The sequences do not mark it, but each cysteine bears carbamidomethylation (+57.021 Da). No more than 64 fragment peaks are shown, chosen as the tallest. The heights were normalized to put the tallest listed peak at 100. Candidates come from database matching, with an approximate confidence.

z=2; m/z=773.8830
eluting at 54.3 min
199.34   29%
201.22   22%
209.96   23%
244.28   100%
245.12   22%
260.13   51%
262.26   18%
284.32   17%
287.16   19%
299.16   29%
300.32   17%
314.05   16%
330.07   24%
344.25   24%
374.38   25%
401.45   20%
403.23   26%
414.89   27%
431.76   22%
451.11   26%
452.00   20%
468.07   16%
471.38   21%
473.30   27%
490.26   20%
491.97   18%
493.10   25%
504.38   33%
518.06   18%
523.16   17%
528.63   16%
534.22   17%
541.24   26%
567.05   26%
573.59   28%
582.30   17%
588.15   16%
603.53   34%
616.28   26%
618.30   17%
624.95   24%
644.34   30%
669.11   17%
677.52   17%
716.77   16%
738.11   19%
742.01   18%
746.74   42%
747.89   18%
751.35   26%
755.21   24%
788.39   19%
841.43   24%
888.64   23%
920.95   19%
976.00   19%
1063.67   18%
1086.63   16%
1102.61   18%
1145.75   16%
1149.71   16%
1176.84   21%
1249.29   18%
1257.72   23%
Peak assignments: y_2 (262.26), y_4 (490.26), y_8 (888.64), y_12++ (624.95), b_3 (299.16), b_6 (588.15), y_4-NH3 (473.30)
Possible sequences:
1) IGQM[+15.9949]AAAGVIEPMDK	90%
Modifications: oxidation on M4
Formula: C65H111N17O22S2
Calculated monoisotopic mass: 1545.7531 Da
Error: -1.1 ppm
Explained intensity: 11%
Cleavages seen: 5 of 14
Source protein: Maltose ABC transporter, periplasmic maltose-binding protein (DR_0561, Q9RWV4)
Protein positions: 85-99
Species: Deinococcus radiodurans

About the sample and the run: Proteins were cut into peptides with trypsin. Fragmentation by HCD. Expect fragment mass errors of up to 0.5 m/z.